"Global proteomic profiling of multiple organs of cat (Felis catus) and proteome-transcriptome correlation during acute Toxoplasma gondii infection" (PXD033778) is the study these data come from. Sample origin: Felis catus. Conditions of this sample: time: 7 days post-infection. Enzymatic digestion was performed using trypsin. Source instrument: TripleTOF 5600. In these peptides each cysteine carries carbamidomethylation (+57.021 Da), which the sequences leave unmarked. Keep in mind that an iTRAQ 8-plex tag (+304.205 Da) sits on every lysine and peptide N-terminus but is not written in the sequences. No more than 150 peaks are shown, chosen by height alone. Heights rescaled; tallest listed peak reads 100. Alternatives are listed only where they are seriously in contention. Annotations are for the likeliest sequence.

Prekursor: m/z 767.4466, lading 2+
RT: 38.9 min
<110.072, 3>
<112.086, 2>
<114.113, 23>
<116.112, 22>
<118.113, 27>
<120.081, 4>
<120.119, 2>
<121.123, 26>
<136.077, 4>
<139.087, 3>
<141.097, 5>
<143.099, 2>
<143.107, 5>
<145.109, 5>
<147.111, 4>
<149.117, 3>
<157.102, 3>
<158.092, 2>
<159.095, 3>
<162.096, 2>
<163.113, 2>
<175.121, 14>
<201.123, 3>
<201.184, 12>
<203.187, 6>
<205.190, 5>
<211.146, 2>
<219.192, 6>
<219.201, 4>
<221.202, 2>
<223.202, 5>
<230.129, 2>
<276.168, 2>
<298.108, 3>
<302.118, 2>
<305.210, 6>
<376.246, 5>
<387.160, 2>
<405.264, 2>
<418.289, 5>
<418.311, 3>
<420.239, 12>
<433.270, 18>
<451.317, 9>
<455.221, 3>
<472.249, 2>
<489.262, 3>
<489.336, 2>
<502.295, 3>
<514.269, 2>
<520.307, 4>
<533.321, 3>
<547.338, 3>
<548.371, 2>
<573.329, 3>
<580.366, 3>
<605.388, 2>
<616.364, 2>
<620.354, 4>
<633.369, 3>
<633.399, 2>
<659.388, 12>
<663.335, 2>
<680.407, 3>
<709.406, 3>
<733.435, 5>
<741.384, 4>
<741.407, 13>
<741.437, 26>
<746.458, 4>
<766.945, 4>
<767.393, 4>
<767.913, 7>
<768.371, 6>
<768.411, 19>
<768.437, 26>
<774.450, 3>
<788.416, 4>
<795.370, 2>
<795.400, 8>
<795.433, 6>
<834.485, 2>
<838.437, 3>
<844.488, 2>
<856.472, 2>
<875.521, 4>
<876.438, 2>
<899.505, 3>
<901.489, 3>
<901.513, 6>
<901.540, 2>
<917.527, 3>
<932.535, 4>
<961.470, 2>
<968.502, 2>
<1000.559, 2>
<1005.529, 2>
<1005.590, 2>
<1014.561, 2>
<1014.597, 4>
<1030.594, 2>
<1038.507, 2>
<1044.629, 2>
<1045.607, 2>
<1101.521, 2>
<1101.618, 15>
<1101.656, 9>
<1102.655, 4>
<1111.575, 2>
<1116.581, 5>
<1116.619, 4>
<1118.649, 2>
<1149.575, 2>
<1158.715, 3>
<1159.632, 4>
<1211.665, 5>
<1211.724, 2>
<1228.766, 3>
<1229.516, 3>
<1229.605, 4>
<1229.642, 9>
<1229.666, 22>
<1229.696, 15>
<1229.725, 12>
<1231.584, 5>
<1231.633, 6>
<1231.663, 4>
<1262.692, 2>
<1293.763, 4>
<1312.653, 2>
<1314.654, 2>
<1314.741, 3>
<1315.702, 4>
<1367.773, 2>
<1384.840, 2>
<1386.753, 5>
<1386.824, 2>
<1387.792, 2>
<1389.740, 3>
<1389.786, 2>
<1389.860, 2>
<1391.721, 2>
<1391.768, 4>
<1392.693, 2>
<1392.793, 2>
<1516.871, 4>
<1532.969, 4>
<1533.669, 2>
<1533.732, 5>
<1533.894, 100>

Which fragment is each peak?
175.121 y1 +R, 659.388 y6, 788.416 y7 +E, 901.513 y8 +L, 1014.597 y9 +I, 1101.618 y10 +S, 433.270 b1 +Q, 520.307 b2 +S, 633.399 b3 +I, 746.458 b4 +L, 875.521 b5 +E, 932.535 b6 +G, 1045.607 b7 +L, 158.092 y1-NH3, 472.249 y4-NH3, 502.295 b2-H2O, 616.364 b3-NH3, 605.388 a3, 1533.894 prec, 112.086 immonium R-NH3, 114.113 tag reporter, 116.112 tag reporter, 118.113 tag reporter, 120.119 tag reporter, 121.123 tag reporter

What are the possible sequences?
1. QSILEGLNLSR 99%

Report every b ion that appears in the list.
b1, b2, b3, b4, b5, b6 and b7.

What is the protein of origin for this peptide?
Family with sequence similarity 120A (FAM120A, A0ABI7WZ86), residues 837 to 847.

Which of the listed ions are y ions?
y1, y6, y7, y8, y9 and y10.